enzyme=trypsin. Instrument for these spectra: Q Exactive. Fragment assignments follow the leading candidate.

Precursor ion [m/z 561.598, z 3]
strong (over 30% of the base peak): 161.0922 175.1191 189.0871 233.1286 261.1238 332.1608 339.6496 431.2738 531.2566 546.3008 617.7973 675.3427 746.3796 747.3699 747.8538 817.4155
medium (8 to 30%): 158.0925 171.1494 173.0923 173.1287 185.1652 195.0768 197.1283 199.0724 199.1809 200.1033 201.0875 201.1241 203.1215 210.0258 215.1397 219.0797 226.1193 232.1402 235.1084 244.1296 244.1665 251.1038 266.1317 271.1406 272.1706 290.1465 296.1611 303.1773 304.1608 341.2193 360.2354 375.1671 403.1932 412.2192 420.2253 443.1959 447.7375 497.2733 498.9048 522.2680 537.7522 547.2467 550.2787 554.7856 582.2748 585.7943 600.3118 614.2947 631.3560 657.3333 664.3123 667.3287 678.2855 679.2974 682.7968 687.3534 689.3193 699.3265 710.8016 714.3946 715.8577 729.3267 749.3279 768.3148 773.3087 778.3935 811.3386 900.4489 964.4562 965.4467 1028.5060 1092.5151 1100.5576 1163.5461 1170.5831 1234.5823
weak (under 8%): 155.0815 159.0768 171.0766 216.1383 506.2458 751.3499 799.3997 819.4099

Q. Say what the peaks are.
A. 360.2354 (y3), 431.2738 (y4), 216.1383 (y4(2+)), 546.3008 (y5), 675.3427 (y6), 746.3796 (y7), 817.4155 (y8), 964.4562 (y9), 1092.5151 (y10), 1163.5461 (y11), 582.2748 (y11(2+)), 1234.5823 (y12), 617.7973 (y12(2+)), 699.3265 (y13(2+)), 747.8538 (y14(2+)), 498.9048 (y14(3+)), 189.0871 (b2), 657.3333 (y6-18), 799.3997 (y8-18), 900.4489 (y9-64), 1028.5060 (y10-64), 537.7522 (y10-18(2+)), 550.2787 (y11-64(2+)), 1170.5831 (y12-64), 585.7943 (y12-64(2+)), 667.3287 (y13-64(2+)), 715.8577 (y14-64(2+)), 171.0766 (b2-18), 161.0922 (a2), 271.1406 (internal AAQ), 332.1608 (internal PYA), 531.2566 (internal PYAAQ)

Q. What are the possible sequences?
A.
* STPYAAQM[+15.9949]AAEDAGRK | 0.99